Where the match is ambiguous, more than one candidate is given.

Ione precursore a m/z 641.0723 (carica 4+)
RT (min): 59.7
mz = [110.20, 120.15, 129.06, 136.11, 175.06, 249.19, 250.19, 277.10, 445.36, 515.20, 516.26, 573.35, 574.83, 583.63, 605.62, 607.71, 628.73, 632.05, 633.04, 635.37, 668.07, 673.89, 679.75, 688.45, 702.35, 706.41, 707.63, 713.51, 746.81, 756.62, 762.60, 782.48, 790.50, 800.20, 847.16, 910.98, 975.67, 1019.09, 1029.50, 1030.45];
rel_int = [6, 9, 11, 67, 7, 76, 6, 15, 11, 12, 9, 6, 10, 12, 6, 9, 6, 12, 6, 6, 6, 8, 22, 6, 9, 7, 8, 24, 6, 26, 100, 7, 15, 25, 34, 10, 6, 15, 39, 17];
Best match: YLFTSEKLSVQVHPDDEQAQAR
How sure: high
Chemical formula: C112H173N31O38
Calculated mass: 2560.2558 Da
Precursor mass error: +1.7 ppm
Backbone bonds with an ion: 13 of 21
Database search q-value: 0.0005
Measured neutral mass: 2560.260 Da
Residues the ladder does not order: Y1-L2, F3-T4, V10-V12, P14-D16, A19-A21
Assigned peaks:
Imm-H	110.20
Imm-F	120.15
Imm-Y	136.11
y1	175.06
a2	249.19
b2	277.10
y4	445.36
y9++	515.20
y5	573.35
y10++	583.63
y16+++	607.71
y18+++	679.75
y12-H2O++	688.45
y6	702.35
y19+++ or a6	713.51
y13++	746.81
y20+++	762.60
y14++	790.50
y21+++ or y7-NH3	800.20
y15++	847.16
y16++	910.98
y17++	975.67
y18++	1019.09
y9	1029.50
y9 13C	1030.45

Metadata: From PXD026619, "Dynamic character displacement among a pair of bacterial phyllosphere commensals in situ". The study's record names Rhizobium sp. Leaf68 and Sphingomonas sp. Leaf257. Enzyme used for proteolysis: trypsin. Spectra were recorded on Orbitrap Fusion using HCD fragmentation. Fragment tolerance: 0.5 m/z.